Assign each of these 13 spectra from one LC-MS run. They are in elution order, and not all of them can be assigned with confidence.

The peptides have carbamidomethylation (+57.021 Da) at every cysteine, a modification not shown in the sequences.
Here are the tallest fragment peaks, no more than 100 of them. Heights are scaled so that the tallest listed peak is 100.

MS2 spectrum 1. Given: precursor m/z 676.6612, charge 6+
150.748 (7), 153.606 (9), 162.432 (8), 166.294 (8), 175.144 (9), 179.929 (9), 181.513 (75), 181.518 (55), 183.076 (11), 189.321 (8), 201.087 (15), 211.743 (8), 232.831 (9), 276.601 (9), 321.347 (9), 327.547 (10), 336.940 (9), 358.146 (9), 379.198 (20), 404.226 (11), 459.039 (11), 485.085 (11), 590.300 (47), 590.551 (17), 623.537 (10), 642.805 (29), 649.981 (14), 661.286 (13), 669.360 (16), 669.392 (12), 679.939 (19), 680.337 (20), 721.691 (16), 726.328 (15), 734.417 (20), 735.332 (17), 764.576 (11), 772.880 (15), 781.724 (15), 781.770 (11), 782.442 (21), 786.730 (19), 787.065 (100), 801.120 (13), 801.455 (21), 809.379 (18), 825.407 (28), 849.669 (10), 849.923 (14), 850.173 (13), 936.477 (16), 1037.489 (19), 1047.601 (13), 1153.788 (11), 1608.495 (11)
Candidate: EALTDMPPRAEEELDPVTLHNSALINM[Oxidation]DSDPTGGFKK, probability 0.60 / something else, probability 0.40
Peak assignments: {"y7": 734.417, "y9": 936.477, "y18+++": 649.981, "y22+++": 786.730, "b2": 201.087, "b6": 661.286, "b13++": 735.332, "b2-H2O": 183.076, "b13-H2O++": 726.328}

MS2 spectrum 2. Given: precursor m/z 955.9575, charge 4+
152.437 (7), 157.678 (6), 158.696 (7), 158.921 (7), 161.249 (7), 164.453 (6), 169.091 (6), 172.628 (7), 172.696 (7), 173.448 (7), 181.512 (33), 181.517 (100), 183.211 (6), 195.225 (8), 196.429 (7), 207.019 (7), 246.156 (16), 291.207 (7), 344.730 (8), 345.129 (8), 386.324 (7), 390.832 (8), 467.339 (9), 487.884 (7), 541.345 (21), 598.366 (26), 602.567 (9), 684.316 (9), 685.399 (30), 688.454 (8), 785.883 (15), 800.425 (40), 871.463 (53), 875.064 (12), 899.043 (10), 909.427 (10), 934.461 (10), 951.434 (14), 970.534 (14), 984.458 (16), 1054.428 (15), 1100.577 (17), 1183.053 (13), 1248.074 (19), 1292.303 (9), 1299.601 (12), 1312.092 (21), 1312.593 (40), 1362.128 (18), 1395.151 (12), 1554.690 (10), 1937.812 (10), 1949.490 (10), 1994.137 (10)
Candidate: TPSTSAHVM[Oxidation]AEAVSLAGGLAHDGGMEEVEVADSGPVVAR, probability 0.70 / TPSTSAHVMAEAVSLAGGLAHDGGM[Oxidation]EEVEVADSGPVVAR, probability 0.15
The site of the modification is ambiguous.
Peak assignments (best match): {"y2": 246.156, "y5": 541.345, "y6": 598.366, "y7": 685.399, "y8": 800.425, "y9": 871.463, "y10": 970.534, "b20++": 934.461, "b25++": 1183.053, "b27++": 1312.092, "b27+++": 875.064, "b14-H2O++": 684.316, "b27++ 13C": 1312.593}

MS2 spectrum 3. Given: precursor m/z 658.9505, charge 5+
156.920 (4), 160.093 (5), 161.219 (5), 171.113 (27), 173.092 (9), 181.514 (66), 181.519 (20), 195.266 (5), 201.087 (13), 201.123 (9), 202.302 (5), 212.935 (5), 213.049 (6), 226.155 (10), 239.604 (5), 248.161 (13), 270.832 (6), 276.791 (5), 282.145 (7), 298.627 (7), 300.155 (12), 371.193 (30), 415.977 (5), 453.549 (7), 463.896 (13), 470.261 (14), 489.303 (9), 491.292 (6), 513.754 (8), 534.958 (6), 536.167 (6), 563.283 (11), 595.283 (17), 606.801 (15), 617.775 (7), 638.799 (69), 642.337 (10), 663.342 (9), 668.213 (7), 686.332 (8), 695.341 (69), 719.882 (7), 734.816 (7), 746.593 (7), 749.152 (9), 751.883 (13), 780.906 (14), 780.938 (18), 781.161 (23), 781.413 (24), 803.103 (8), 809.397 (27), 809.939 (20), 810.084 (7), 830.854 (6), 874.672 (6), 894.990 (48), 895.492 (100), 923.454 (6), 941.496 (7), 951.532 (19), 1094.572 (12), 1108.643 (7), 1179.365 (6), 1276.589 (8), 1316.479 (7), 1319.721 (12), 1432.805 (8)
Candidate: AVEAVPKPPVKEVTDIDILSYM[Oxidation]M[Oxidation]DKGAITK, probability 0.90
Monoisotopic mass: 3289.7190 Da
Intensity explained: 61%
Peak assignments: {"y2": 248.161, "y5": 489.303, "y9++": 513.754, "y10++": 595.283, "y11": 1276.589, "y11++": 638.799, "y12++": 695.341, "y12+++": 463.896, "y13++": 751.883, "y14++": 809.397, "y16++": 923.454, "b2": 171.113, "b3": 300.155, "b4": 371.193, "b5": 470.261, "b15++": 780.938, "b17++": 894.990, "b18++": 951.532, "y10-CH4SO++": 563.283, "y11-CH4SO++": 606.801, "y12-CH4SO++": 663.342, "y12-H2O++": 686.332, "y13-CH4SO++": 719.882, "b3-H2O": 282.145, "int EA-CO": 173.092, "int EA": 201.087, "int VT": 201.123, "int PK": 226.155, "b17++ 13C": 895.492}

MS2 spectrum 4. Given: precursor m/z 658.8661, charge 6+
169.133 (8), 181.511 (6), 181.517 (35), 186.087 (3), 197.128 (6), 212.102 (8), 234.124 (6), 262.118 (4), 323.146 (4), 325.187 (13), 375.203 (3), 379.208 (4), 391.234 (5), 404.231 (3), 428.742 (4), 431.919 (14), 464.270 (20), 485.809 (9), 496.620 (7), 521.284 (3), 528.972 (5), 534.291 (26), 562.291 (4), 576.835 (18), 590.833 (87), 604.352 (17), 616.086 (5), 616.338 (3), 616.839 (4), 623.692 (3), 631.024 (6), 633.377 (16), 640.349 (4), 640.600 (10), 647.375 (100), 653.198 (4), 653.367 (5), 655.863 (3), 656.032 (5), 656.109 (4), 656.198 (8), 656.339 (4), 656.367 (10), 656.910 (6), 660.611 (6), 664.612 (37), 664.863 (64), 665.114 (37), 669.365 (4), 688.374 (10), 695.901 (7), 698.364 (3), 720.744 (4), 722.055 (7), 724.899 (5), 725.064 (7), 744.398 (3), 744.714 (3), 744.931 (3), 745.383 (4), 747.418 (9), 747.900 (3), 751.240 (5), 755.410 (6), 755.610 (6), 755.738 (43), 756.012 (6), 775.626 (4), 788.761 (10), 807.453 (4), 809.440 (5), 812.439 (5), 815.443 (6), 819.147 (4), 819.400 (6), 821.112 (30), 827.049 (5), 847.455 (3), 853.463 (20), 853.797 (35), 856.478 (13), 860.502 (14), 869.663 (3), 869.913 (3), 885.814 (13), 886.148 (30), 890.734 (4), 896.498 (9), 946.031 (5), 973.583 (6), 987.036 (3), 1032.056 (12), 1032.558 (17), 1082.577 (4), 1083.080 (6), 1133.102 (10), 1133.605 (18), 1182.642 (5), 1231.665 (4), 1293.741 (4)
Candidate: NAHVVVHVPNLLPPPVTTGDVTTRPEPHLLNTMLLR, probability 0.99
Monoisotopic mass: 3947.1567 Da
Intensity explained: 64%
Peak assignments: {"y5": 633.377, "y6": 747.418, "y7": 860.502, "y8": 973.583, "y10++": 604.352, "y15++": 896.498, "y16++": 946.031, "y16+++": 631.024, "y17+++": 669.365, "y18++": 1032.056, "y18+++": 688.374, "y19++": 1082.577, "y19+++": 722.055, "y20++": 1133.102, "y20+++": 755.738, "y21++": 1182.642, "y21+++": 788.761, "y22+++": 821.112, "y23+++": 853.463, "y24+++": 885.814, "b2": 186.087, "b3": 323.146, "b5": 521.284, "b7++": 379.208, "b8": 856.478, "b8++": 428.742, "b10++": 534.291, "b11++": 590.833, "b12": 1293.741, "b12++": 647.375, "b12+++": 431.919, "b13++": 695.901, "b13+++": 464.270, "b14+++": 496.620, "b15+++": 528.972, "precursor-H2O^6": 655.863, "precursor-NH3^6": 656.032, "int VP-CO": 169.133, "int VP": 197.128, "int PN": 212.102, "int PNL": 325.187, "int PPPV": 391.234, "precursor-NH3^6 13C": 656.198, "precursor-NH3^6 13C2": 656.367, "y23+++ 13C": 853.797, "y24+++ 13C": 886.148, "y18++ 13C": 1032.558, "y19++ 13C": 1083.080, "y20++ 13C": 1133.605}

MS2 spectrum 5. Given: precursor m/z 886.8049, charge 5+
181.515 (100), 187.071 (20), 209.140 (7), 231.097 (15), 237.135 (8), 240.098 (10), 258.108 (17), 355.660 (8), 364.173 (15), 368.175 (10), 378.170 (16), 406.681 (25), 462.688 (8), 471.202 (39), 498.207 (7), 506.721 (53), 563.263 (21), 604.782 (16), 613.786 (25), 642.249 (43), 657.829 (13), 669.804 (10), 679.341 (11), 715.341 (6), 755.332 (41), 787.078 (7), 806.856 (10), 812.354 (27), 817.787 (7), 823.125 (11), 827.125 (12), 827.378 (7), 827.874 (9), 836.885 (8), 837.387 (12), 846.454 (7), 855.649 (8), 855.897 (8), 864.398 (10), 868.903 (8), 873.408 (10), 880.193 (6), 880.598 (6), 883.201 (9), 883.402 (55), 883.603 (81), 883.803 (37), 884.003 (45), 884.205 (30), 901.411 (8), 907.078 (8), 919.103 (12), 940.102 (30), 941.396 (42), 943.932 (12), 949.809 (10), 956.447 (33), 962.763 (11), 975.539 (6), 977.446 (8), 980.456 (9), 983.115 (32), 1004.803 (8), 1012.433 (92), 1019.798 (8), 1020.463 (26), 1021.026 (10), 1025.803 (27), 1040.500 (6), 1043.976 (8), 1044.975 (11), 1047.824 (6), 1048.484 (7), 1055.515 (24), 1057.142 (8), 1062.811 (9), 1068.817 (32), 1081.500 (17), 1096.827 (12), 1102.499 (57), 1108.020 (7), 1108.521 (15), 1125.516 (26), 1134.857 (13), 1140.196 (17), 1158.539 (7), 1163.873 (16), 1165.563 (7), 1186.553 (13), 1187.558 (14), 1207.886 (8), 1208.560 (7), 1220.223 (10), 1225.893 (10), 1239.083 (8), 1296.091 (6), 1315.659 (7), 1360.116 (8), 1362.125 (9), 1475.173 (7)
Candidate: HVMCNLGEALTEQEVEDM[Oxidation]IKEADVNEDKMVNYEEFVR, probability 0.99
Monoisotopic mass: 4428.9858 Da
Intensity explained: 69%
Peak assignments: {"y5": 679.341, "y7": 956.447, "y8": 1055.515, "y9": 1186.553, "y10++": 657.829, "y11++": 715.341, "y13++": 836.885, "y15++": 943.932, "y17++": 1043.976, "y18++": 1108.020, "y22++": 1360.116, "y22+++": 907.078, "y23+++": 940.102, "y24+++": 983.115, "y25+++": 1025.803, "y26+++": 1068.817, "y27+++": 1102.499, "y28+++": 1140.196, "y29+++": 1163.873, "y31+++": 1225.893, "b2": 237.135, "b3": 368.175, "b5": 642.249, "b6": 755.332, "b6++": 378.170, "b7": 812.354, "b7++": 406.681, "b8": 941.396, "b8++": 471.202, "b9": 1012.433, "b9++": 506.721, "b10": 1125.516, "b10++": 563.263, "b11++": 613.786, "b14++": 806.856, "y13-H2O++": 827.874, "b8-NH3++": 462.688, "b9-NH3++": 498.207, "b11-H2O": 1208.560, "b11-H2O++": 604.782, "a2": 209.140, "precursor-H2O^5": 883.201, "precursor-NH3^5": 883.402, "int GE": 187.071, "int TE": 231.097, "int EQ-H2O": 240.098, "int EQ": 258.108, "y13++ 13C": 837.387, "precursor-NH3^5 13C": 883.603, "precursor-NH3^5 13C2": 883.803, "precursor-NH3^5 13C3": 884.003, "y18++ 13C": 1108.521, "y9 13C": 1187.558}

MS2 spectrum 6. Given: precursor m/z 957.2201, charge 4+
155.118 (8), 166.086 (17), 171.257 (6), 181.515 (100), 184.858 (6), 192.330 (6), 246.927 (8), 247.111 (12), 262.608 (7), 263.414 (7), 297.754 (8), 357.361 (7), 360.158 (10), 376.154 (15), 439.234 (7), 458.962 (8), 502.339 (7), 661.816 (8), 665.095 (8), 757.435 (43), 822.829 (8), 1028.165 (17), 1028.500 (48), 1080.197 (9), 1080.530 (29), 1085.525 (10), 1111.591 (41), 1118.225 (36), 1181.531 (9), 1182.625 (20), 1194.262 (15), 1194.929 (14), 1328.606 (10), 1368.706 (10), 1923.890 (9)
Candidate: VM[Oxidation]EVLGVPYRDEPGASSAPVSYHWAPAADPALFPGR, probability 0.60 / something else, probability 0.40
Peak assignments: {"y7": 757.435, "y11": 1111.591, "y12": 1182.625, "y13": 1368.706, "y29+++": 1028.165, "y31+++": 1080.197, "b2": 247.111, "b3": 376.154, "y29+++ 13C": 1028.500, "y31+++ 13C": 1080.530}

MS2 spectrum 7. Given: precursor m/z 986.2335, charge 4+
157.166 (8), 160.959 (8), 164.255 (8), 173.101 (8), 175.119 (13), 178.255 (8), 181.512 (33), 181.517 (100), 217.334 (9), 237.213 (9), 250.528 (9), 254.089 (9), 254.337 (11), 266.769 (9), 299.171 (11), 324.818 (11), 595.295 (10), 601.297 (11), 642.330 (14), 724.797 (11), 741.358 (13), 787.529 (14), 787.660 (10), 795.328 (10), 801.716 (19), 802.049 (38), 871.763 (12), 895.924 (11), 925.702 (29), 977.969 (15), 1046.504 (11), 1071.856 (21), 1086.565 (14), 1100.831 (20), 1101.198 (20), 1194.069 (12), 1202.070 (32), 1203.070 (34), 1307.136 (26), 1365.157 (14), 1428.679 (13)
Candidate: LMTGPAASPFLQDPLPNTAAMLAHAGMNPDGLHDDAKR, probability 0.60 / something else, probability 0.40
Peak assignments: {"y1": 175.119, "y6": 741.358, "y23++": 1202.070, "y23+++": 801.716, "y25++": 1307.136, "y25+++": 871.763, "y27++": 1428.679, "y30+++": 1071.856, "b7": 642.330, "b11": 1086.565, "int PFLQD": 601.297, "y23+++ 13C": 802.049}

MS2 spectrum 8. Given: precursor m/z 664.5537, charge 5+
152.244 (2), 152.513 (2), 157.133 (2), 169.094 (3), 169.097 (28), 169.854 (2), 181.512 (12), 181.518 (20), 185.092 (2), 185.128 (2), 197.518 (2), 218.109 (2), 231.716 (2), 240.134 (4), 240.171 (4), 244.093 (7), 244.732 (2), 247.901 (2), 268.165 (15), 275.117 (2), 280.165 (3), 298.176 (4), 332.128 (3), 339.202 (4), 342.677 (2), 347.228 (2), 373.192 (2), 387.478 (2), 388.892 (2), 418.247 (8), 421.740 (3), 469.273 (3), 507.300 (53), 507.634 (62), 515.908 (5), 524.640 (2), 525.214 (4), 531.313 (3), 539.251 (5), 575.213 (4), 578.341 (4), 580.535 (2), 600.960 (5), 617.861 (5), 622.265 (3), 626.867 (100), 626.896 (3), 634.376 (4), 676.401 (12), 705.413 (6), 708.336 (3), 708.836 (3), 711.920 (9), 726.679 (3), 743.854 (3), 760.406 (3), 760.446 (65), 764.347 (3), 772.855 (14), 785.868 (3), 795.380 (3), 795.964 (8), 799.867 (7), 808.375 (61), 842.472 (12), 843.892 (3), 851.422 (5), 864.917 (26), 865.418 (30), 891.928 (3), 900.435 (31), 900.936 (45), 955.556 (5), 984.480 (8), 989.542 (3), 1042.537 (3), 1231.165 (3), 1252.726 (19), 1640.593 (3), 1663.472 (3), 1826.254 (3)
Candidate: LDDGHYKLVDQMEALAPAVPSLLHASSLTVK, probability 0.90
Monoisotopic mass: 3317.7330 Da
Intensity explained: 83%
Peak assignments: {"y3": 347.228, "y6": 634.376, "y7": 705.413, "y8": 842.472, "y8++": 421.740, "y9": 955.556, "y11++": 578.341, "y12": 1252.726, "y12++": 626.867, "y12+++": 418.247, "y13++": 676.401, "y14++": 711.920, "y15++": 760.446, "y15+++": 507.300, "y16++": 795.964, "b12++": 708.336, "b13++": 772.855, "b14++": 808.375, "b14+++": 539.251, "b15++": 864.917, "b16++": 900.435, "b18++": 984.480, "y9-H2O++": 469.273, "y12-H2O++": 617.861, "b13-NH3++": 764.347, "b14-NH3++": 799.867, "b16-NH3++": 891.928, "int AL-CO": 157.133, "int AP": 169.097, "int PS": 185.092, "int AL": 185.128, "int APA": 240.134, "int DQ": 244.093, "int PAV": 268.165, "int PSL-H2O": 280.165, "int PSL": 298.176, "int MEA": 332.128, "int APAV": 339.202, "y15+++ 13C": 507.634, "b12++ 13C": 708.836, "b15++ 13C": 865.418, "b16++ 13C": 900.936}

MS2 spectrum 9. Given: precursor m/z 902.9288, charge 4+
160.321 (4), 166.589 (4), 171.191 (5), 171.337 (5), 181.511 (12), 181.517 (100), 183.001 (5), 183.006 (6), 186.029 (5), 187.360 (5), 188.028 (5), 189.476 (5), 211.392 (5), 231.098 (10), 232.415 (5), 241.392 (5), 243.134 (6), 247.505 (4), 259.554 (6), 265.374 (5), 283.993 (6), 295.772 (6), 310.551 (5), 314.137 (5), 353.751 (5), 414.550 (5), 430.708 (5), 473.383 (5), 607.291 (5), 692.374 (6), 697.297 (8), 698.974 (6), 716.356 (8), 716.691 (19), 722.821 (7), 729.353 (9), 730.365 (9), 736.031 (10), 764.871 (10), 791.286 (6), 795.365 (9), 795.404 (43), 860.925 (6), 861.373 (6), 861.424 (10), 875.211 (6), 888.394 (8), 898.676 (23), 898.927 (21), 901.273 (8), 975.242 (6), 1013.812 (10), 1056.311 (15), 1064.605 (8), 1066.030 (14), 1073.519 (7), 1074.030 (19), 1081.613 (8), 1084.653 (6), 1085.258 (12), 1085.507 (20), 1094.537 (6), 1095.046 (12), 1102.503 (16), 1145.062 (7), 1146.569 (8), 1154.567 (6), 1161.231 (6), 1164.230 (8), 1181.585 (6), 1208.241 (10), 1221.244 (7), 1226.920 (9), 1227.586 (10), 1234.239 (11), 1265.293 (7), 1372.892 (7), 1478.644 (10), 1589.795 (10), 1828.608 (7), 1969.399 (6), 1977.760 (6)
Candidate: TEELSRDAAEM[Oxidation]ATGPAELMPPDLKDCIFEVTR, probability 0.90
Monoisotopic mass: 3607.6844 Da
Intensity explained: 26%
Peak assignments: {"y13": 1589.795, "y13++": 795.404, "y14++": 860.925, "y18++": 1066.030, "y19++": 1094.537, "y20++": 1145.062, "b2": 231.098, "b6": 716.356, "b10": 1102.503, "b14": 1478.644, "b17++": 888.394, "precursor-NH3++++": 898.676, "y14++ 13C": 861.424, "precursor-NH3++++ 13C": 898.927, "y19++ 13C": 1095.046}

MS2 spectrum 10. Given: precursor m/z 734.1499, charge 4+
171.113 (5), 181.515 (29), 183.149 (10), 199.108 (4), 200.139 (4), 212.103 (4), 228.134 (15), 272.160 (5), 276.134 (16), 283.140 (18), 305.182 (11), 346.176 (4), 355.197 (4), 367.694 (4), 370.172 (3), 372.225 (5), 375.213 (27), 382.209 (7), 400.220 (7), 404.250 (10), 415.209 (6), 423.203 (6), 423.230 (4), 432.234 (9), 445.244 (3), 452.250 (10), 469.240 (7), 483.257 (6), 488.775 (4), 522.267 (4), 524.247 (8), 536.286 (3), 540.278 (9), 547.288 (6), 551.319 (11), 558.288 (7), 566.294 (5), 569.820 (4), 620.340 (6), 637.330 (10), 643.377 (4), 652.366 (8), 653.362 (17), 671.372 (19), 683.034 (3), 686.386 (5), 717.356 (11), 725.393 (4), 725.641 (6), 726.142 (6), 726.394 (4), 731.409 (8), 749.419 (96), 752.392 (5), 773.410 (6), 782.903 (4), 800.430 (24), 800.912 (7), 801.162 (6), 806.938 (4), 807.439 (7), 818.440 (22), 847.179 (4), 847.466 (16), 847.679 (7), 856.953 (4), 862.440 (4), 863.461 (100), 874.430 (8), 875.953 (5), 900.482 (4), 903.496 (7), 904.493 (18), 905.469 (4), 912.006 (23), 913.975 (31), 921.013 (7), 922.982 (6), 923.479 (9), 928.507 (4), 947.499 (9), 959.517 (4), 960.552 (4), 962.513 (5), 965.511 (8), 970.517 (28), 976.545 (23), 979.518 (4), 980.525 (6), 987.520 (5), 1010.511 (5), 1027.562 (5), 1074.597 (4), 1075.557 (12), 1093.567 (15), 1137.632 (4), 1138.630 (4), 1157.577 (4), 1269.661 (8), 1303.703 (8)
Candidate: LGTGASALFFQPLATSPANILNPTFVSAK, probability 0.99
Monoisotopic mass: 2932.5698 Da
Intensity explained: 62%
Peak assignments: {"y3": 305.182, "y4": 404.250, "y5": 551.319, "y6": 652.366, "y7": 749.419, "y7++": 375.213, "y8": 863.461, "y8++": 432.234, "y9": 976.545, "y9++": 488.775, "y13++": 686.386, "y18++": 921.013, "b2": 171.113, "b3": 272.160, "b5": 400.220, "b7": 558.288, "b8": 671.372, "b9": 818.440, "b10": 965.511, "b11": 1093.567, "b13": 1303.703, "y2-H2O": 200.139, "y7-H2O": 731.409, "y8-H2O++": 423.230, "y9-NH3": 959.517, "y16-H2O++": 806.938, "y18-H2O++": 912.006, "b5-H2O": 382.209, "b6-H2O": 469.240, "b7-H2O": 540.278, "b8-H2O": 653.362, "b9-H2O": 800.430, "b10-H2O": 947.499, "b11-H2O": 1075.557, "a5": 372.225, "a8": 643.377, "int PT": 199.108, "int NP": 212.103, "int NI": 228.134, "int FQ": 276.134, "int PAN": 283.140, "int PTF": 346.176, "int SPAN": 370.172, "int FFQ": 423.203, "int PTFV": 445.244, "int LFFQ": 536.286, "y16-H2O++ 13C": 807.439}

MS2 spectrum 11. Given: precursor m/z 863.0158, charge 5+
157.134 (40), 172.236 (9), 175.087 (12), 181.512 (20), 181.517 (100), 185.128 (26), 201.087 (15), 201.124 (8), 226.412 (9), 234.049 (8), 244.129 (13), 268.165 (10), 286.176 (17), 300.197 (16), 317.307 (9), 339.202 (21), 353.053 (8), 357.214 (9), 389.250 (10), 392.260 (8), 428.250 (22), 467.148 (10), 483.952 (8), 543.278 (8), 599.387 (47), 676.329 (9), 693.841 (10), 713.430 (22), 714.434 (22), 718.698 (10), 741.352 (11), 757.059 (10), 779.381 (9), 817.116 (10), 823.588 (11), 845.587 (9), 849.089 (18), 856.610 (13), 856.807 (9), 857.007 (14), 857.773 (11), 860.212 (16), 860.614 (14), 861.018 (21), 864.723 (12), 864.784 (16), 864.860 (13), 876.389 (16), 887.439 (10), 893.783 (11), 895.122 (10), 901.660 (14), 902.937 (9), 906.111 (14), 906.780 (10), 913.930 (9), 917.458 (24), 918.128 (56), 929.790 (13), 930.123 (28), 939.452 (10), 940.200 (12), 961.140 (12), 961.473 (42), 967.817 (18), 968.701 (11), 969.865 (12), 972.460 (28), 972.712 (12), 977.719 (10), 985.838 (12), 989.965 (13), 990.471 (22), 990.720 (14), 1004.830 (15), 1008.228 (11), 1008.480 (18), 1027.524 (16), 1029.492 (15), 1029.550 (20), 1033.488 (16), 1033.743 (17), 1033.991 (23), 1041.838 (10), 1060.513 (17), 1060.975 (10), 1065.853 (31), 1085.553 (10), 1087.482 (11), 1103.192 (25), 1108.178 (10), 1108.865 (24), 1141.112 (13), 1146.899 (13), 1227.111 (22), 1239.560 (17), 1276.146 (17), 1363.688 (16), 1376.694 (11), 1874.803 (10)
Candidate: ALTAAM[Oxidation]DWLEANQMAEVEEFEHHLKELEGVCNPIITR, probability 0.80 / ALTAAMDWLEANQM[Oxidation]AEVEEFEHHLKELEGVCNPIITR, probability 0.10
The site of the modification is ambiguous.
Peak assignments (best match): {"y3": 389.250, "y5": 599.387, "y5++": 300.197, "y6": 713.430, "y9": 1029.550, "b2": 185.128, "b3": 286.176, "b4": 357.214, "b5": 428.250, "b8": 876.389, "b3-H2O": 268.165, "b4-H2O": 339.202, "a2": 157.134}

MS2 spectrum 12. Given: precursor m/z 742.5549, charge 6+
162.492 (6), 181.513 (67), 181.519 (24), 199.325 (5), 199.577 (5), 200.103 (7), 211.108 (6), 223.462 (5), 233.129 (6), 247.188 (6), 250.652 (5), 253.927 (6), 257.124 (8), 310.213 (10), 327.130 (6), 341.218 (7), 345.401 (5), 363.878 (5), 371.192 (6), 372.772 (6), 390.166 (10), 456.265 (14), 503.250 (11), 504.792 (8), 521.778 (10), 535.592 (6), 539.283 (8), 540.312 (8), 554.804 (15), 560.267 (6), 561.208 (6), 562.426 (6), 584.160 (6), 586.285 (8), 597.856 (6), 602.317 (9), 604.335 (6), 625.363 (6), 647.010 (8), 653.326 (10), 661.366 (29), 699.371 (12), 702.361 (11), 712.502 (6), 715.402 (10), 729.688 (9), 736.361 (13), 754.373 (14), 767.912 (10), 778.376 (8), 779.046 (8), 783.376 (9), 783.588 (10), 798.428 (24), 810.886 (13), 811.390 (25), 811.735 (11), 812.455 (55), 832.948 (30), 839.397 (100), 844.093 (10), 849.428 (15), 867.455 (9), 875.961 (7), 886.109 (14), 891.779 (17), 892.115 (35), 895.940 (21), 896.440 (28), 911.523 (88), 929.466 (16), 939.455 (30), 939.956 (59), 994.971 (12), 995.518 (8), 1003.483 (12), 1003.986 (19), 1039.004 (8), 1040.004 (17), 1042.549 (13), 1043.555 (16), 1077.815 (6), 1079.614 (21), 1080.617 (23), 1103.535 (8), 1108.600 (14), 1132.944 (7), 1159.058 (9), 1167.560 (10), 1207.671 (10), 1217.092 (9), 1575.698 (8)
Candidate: LPVPYELVPALGAENTLQLVQQAQSLGGCDFVLMHPEFLR, probability 0.90
Monoisotopic mass: 4449.2865 Da
Intensity explained: 55%
Peak assignments: {"y5": 661.366, "y6": 798.428, "y7": 929.466, "y8": 1042.549, "y8++": 521.778, "y11++": 702.361, "y13++": 810.886, "y14++": 839.397, "y15++": 895.940, "y16++": 939.455, "y17++": 1003.483, "y18++": 1039.004, "y20+++": 778.376, "y23+++": 891.779, "b3": 310.213, "b6": 699.371, "b7": 812.455, "b8": 911.523, "b10": 1079.614, "y17-NH3++": 994.971, "int QLV": 341.218, "int LGAE": 371.192, "int PYE": 390.166, "int PYEL": 503.250, "int PALGAE": 539.283, "int PVPYE": 586.285, "int PYELV": 602.317, "y23+++ 13C": 892.115, "y15++ 13C": 896.440, "y16++ 13C": 939.956, "y17++ 13C": 1003.986, "y8 13C": 1043.555, "b10 13C": 1080.617}

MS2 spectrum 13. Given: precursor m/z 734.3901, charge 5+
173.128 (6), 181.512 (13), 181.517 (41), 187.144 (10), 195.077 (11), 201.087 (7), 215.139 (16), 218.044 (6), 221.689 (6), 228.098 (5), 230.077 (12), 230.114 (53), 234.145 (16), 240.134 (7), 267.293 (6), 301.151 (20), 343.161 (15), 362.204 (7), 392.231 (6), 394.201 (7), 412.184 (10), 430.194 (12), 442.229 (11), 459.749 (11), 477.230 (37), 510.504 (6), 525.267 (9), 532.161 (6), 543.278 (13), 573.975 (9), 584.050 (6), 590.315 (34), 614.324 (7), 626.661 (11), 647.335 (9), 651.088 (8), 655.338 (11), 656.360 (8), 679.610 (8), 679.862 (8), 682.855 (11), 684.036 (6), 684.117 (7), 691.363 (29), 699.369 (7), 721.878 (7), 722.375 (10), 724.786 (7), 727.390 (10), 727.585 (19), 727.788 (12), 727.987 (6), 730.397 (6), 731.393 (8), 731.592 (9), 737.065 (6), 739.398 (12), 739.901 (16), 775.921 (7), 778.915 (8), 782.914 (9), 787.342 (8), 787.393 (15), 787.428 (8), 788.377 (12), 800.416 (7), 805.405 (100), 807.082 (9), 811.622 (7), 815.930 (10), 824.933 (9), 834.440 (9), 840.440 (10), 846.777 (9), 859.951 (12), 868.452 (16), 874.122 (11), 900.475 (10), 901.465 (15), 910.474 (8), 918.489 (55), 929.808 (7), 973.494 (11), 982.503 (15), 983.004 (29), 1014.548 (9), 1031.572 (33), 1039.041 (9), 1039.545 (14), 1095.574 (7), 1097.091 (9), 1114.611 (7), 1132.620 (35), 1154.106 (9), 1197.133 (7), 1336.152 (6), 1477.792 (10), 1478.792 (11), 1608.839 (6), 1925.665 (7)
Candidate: TQAELEDTILHLLSTATGSLLDNVTLINTLDQSK, probability 0.99
Monoisotopic mass: 3666.9204 Da
Intensity explained: 64%
Peak assignments: {"y2": 234.145, "y3": 362.204, "y4": 477.230, "y5": 590.315, "y6": 691.363, "y7": 805.405, "y8": 918.489, "y8++": 459.749, "y9": 1031.572, "y10": 1132.620, "y14++": 787.428, "b2": 230.114, "b3": 301.151, "b4": 430.194, "b5": 543.278, "b7": 787.342, "b12++": 682.855, "b13": 1477.792, "b13++": 739.398, "b14++": 782.914, "y7-H2O": 787.393, "y7-NH3": 788.377, "y7-H2O++": 394.201, "y8-H2O": 900.475, "y8-NH3": 901.465, "y9-NH3": 1014.548, "y10-H2O": 1114.611, "y13-H2O++": 721.878, "y13-NH3++": 722.375, "y14-NH3++": 778.915, "b4-H2O": 412.184, "b5-H2O": 525.267, "b13-H2O++": 730.397, "b15-NH3++": 824.933, "b16-H2O++": 859.951, "b17-H2O++": 910.474, "b19-H2O++": 982.503, "b19-NH3++": 983.004, "b20-H2O++": 1039.041, "b20-NH3++": 1039.545, "int TI-CO": 187.144, "int AE": 201.087, "int TI": 215.139, "int DN": 230.077, "int LDN": 343.161, "int QAEL": 442.229, "b13++ 13C": 739.901, "b13 13C": 1478.792}

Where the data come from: Biological source: Chlamydomonas reinhardtii. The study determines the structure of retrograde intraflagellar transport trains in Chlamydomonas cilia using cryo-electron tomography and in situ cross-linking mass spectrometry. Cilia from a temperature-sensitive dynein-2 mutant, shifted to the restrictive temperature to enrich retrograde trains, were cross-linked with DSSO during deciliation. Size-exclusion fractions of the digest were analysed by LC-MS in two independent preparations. The sample: strain: CC-4422 (dhc1b-3, mt+); genotype: dhc1b-3 temperature-sensitive dynein-2 heavy chain mutant; material: cilia; treatment: 34 °C for 10 hours, in situ DSSO cross-linking; medium: Tris-acetate-phosphate (TAP); extract: DSSO cross-linked peptides, size exclusion chromatography fraction; fraction: SEC B2. Digest: trypsin. Mass spectrometer used: Orbitrap Eclipse.